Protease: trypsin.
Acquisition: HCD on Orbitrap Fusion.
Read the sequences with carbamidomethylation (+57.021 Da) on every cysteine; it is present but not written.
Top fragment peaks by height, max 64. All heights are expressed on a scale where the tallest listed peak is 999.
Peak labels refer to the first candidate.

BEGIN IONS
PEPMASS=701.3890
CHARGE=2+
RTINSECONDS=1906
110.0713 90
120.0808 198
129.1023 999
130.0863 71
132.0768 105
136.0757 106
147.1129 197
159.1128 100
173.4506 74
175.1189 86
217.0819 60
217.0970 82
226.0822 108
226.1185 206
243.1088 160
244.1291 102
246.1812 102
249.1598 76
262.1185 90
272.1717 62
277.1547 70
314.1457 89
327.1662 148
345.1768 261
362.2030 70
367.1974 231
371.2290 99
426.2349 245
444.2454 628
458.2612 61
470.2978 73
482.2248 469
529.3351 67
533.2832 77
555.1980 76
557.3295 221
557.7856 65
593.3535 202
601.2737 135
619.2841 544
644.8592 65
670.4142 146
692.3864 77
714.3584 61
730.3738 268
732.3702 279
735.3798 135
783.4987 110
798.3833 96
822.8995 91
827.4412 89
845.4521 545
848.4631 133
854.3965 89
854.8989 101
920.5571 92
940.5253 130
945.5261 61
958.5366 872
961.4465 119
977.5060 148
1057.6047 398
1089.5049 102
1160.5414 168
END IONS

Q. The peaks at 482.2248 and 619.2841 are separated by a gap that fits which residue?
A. Peak-to-peak difference 137.0593; matches histidine (H), residue mass 137.0589.

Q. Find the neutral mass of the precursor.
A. 1400.763 Da, obtained as 2 × (m/z − 1.00728).

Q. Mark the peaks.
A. y1 147.1129, y3 367.1974, y4 482.2248, y5 619.2841, y6 732.3702, y7 845.4521, y8 958.5366, y9 1057.6047, y10(2+) 593.3535, b2 217.0819, b3 345.1768, b4 444.2454, b5 557.3295, b6 670.4142, b7 783.4987, b8 920.5571, y1-H2O 129.1023, y1-NH3 130.0863, b3-H2O 327.1662, b4-H2O 426.2349, a5 529.3351, parent-H2O(2+) 692.3864, int. DK 244.1291, imm. H 110.0713, imm. Y 136.0757

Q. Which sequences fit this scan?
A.
1) TDKVILIHN(+0.98)GYK (0.99)

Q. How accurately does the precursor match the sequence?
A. Using the theoretical m/z of 701.3905, one obtains an error of -2.1 ppm.

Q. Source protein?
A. ATP synthase gamma chain (atpG, A0AA86DZ01, Sulfurospirillum multivorans), residues 171 to 182.

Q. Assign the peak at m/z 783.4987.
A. m/z 783.4987 is labelled b7, which refers to the first 7 residues (TDKVILI), charge 1+.